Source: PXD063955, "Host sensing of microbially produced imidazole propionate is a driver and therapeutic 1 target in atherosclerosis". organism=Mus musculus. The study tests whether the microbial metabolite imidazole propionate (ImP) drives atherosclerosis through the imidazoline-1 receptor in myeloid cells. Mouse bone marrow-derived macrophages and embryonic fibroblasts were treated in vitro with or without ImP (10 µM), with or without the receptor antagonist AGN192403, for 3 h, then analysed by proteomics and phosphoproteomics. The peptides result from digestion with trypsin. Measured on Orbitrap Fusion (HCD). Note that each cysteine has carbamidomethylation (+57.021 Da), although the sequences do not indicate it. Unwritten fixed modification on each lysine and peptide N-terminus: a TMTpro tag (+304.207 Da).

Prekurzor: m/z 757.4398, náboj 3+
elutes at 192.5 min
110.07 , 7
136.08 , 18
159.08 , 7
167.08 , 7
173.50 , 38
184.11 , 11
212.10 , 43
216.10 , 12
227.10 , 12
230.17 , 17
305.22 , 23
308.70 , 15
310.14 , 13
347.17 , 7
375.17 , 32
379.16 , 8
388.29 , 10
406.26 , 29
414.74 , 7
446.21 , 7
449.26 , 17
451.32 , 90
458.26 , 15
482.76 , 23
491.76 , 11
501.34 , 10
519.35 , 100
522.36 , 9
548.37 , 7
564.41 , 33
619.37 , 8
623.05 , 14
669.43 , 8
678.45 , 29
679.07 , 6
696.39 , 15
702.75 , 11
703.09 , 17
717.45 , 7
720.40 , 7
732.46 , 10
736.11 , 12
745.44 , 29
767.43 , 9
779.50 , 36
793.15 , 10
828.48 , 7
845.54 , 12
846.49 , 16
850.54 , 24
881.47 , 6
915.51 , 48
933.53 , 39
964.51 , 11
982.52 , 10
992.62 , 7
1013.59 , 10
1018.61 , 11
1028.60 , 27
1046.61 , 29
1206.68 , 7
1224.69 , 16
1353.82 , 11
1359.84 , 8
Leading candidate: TLPETSLPNYATNLK
Confidence: fairly confident
Modified residues: only the fixed ones; Elemental formula: C90[13C]14H170N20[15N]4O31; Monoisotopic mass: 2269.2815 Da; Precursor mass error: +7.1 ppm; Matched intensity: 65%; Backbone bonds with an ion: 12 of 14; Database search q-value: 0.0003; Source protein: Hyccin (Hycc1, Q6P9N1); Location: 18-32
Annotation:
110.07 , 7 ?
136.08 , 18 immonium Y
159.08 , 7 ?
167.08 , 7 ?
173.50 , 38 ?
184.11 , 11 internal-PN-28
212.10 , 43 internal-PN
216.10 , 12 internal-TN
227.10 , 12 internal-PE
230.17 , 17 ?
305.22 , 23 cleaved tag
308.70 , 15 ?
310.14 , 13 ?
347.17 , 7 ?
375.17 , 32 internal-PNY
379.16 , 8 ?
388.29 , 10 ?
406.26 , 29 b1
414.74 , 7 ?
446.21 , 7 internal-PNYA
449.26 , 17 ?
451.32 , 90 y1
458.26 , 15 ?
482.76 , 23 ?
491.76 , 11 ?
501.34 , 10 b2-18
519.35 , 100 b2
522.36 , 9 ?
548.37 , 7 ?
564.41 , 33 y2
619.37 , 8 ?
623.05 , 14 ?
669.43 , 8 ?
678.45 , 29 y3
679.07 , 6 ?
696.39 , 15 ?
702.75 , 11 ?
703.09 , 17 ?
717.45 , 7 a4
720.40 , 7 ?
732.46 , 10 ?
736.11 , 12 ?
745.44 , 29 b4
767.43 , 9 ?
779.50 , 36 y4
793.15 , 10 ?
828.48 , 7 b5-18
845.54 , 12 ?
846.49 , 16 b5
850.54 , 24 y5
881.47 , 6 ?
915.51 , 48 b6-18
933.53 , 39 b6
964.51 , 11 ?
982.52 , 10 ?
992.62 , 7 ?
1013.59 , 10 y6
1018.61 , 11 a7
1028.60 , 27 b7-18
1046.61 , 29 b7
1206.68 , 7 y8-18
1224.69 , 16 y8
1353.82 , 11 ?
1359.84 , 8 ?